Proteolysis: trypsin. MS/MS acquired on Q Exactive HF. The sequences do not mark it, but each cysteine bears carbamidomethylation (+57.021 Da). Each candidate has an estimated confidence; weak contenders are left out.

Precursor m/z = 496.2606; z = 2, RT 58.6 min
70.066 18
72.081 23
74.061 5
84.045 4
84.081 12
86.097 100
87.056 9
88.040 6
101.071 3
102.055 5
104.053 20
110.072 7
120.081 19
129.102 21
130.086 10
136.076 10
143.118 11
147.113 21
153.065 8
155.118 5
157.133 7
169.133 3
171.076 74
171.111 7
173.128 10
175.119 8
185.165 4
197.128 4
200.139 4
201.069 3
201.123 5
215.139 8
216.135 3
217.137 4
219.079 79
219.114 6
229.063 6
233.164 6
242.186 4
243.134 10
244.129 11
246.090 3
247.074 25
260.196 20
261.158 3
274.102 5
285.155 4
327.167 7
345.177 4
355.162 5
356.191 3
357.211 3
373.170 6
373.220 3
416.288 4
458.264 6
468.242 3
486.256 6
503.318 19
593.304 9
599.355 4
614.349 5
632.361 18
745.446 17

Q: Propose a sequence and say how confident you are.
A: DMLESGVIK, probability 0.99

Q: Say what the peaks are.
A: 72.081 imm. V | 84.045 imm. E-H2O | 84.081 imm. K-NH3 | 86.097 imm. L/I | 88.040 a1 | 102.055 imm. E | 104.053 imm. M | 129.102 y1-H2O | 130.086 y1-NH3 | 147.113 y1 | 215.139 int LE-CO | 219.079 a2 | 229.063 b2-H2O | 242.186 y2-H2O | 243.134 int LE | 244.129 int SGV | 247.074 b2 | 260.196 y2 | 274.102 int ESG | 357.211 int SGVI | 373.170 int ESGV | 416.288 y4 | 503.318 y5 | 614.349 y6-H2O | 632.361 y6 | 745.446 y7

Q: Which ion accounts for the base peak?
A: m/z 86.097 is assigned as imm. L/I, that is, the immonium ion of leucine or isoleucine.

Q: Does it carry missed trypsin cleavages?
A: The peptide contains none.